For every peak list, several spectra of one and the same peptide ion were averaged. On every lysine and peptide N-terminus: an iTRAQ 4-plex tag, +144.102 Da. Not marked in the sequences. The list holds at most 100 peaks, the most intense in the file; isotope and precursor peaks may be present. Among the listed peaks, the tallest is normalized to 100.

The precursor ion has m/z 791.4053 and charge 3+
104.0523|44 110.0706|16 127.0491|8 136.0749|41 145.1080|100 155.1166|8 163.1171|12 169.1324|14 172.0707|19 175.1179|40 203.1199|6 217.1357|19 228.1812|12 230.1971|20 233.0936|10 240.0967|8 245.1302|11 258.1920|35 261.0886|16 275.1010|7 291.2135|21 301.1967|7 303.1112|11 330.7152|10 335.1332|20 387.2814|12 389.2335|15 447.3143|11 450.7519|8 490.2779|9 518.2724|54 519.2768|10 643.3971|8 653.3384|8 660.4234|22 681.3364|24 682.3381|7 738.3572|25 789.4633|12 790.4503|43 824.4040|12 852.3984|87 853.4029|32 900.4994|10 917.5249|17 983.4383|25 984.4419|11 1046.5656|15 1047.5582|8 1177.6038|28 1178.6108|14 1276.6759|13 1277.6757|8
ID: LMEYGNMLVMEQENVKR [very strong]
PTMs: only the fixed ones | Chemical formula: C96[13C]6H170N26[15N]2O30S3 | Theoretical neutral mass: 2371.1942 Da | Taxon: Arabidopsis thaliana | Stretches of unproven order: N14-V15
Peak identities:
104.0523,immonium M
136.0749,immonium Y
145.1080,cleaved tag
172.0707,internal GN
175.1179,y1
217.1357,internal ML-CO
230.1971,a1
233.0936,internal ME-CO
245.1302,internal ML
258.1920,b1
261.0886,internal ME
303.1112,internal GNM
330.7152,y4(2+)
335.1332,internal YGN
389.2335,b2
447.3143,y2
450.7519,y6-NH3(2+)
490.2779,a3
518.2724,b3
519.2768,b3 isotope
643.3971,y4-NH3
653.3384,a4
660.4234,y4
681.3364,b4
682.3381,b4 isotope
738.3572,b5
789.4633,y5
824.4040,a6
852.3984,b6
853.4029,b6 isotope
900.4994,y6-NH3
917.5249,y6
983.4383,b7
984.4419,b7 isotope
1046.5656,y7
1047.5582,y7 isotope
1177.6038,y8
1178.6108,y8 isotope
1276.6759,y9
1277.6757,y9 isotope

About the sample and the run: Origin (species): Arabidopsis thaliana. Acquired with HCD fragmentation.